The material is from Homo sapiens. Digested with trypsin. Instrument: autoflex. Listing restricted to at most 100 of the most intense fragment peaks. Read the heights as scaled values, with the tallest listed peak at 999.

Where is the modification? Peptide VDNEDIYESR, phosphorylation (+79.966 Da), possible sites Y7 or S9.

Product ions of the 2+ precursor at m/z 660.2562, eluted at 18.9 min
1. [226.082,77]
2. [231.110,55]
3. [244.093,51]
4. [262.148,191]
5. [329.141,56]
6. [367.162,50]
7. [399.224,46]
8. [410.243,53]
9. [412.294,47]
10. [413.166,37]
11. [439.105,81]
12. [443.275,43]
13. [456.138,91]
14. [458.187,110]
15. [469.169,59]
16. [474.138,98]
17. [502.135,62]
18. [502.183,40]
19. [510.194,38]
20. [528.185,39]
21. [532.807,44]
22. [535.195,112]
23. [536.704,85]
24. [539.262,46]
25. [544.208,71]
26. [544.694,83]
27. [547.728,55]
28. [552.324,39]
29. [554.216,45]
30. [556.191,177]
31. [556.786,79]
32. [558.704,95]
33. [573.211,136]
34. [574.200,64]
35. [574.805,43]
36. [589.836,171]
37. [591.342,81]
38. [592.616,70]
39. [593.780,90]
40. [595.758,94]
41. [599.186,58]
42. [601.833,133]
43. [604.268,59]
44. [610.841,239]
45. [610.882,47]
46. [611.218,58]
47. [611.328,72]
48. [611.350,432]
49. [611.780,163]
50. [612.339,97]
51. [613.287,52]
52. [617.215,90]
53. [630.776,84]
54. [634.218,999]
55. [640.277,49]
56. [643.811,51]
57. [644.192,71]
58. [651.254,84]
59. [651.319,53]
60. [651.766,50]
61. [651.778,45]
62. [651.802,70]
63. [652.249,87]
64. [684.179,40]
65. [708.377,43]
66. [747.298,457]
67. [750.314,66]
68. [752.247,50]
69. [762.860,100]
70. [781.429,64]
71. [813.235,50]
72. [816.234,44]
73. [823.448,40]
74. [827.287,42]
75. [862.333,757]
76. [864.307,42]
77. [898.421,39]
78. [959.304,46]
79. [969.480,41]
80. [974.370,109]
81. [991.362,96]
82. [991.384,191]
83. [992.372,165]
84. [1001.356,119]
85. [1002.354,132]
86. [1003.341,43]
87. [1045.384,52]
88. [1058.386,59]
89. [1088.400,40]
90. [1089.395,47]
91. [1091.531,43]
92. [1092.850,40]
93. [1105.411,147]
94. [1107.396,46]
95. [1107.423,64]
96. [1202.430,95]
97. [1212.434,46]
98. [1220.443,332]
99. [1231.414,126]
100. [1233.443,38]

The site is Y7: VDNEDIY[Phospho]ESR. Checked against y2 at 262.148 and b8 at 1058.386: Y7 fits, no fit for S9.

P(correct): 99%
Fragment annotation: 262.148 y2, 634.218 y4, 747.298 y5, 862.333 y6, 991.384 y7, 1105.411 y8, 1220.443 y9, 329.141 b3, 458.187 b4, 573.211 b5, 1058.386 b8, 1088.400 y8-NH3, 544.208 y8-H2O++, 544.694 y8-NH3++, 1202.430 y9-H2O, 556.191 b5-NH3, 651.254 parent-H2O++, 1089.395 y8-NH3 13C